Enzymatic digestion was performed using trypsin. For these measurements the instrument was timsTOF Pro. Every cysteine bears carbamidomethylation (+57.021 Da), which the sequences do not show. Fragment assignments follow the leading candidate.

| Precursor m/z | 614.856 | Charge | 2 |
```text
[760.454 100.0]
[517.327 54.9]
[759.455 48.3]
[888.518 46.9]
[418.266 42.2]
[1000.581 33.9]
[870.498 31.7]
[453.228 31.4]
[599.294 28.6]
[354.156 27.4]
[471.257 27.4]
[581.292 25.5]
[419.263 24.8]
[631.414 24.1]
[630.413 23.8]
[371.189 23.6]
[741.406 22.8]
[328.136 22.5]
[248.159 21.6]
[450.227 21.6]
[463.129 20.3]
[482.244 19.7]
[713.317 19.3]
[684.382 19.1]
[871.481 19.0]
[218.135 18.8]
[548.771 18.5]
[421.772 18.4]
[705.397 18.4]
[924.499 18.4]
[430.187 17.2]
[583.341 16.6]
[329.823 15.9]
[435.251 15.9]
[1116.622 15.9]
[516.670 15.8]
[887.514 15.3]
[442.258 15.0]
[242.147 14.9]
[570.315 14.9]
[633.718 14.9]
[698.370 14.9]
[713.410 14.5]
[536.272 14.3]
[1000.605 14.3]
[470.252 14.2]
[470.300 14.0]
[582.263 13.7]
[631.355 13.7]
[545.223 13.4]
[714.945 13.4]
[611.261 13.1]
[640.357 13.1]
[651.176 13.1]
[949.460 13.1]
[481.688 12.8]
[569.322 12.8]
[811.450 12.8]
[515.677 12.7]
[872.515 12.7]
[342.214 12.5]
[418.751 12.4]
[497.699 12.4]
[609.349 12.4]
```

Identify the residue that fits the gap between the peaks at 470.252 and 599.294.
Spacing 129.042 -> glutamate (E), residue mass 129.043.

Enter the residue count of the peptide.
The peptide has 11 residues.

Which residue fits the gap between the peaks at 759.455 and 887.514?
Measured gap 128.059 versus residue mass 128.059: a match to glutamine (Q).

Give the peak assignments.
[(248.159, "y2"), (371.189, "int. LQE"), (418.266, "y4"), (435.251, "y8-H2O 2+"), (453.228, "b4-NH3"), (470.252, "b4"), (517.327, "y5"), (581.292, "b5-H2O"), (582.263, "b5-NH3"), (599.294, "b5"), (630.413, "y6"), (759.455, "y7"), (811.450, "b7"), (870.498, "y8-NH3"), (887.514, "y8"), (1000.605, "y9")]

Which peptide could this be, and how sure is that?
LDLQELVVATK
Certainty: 99%

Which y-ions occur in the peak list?
y2, y4, y5, y6, y7, y8 and y9.

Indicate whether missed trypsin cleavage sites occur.
Count: 0.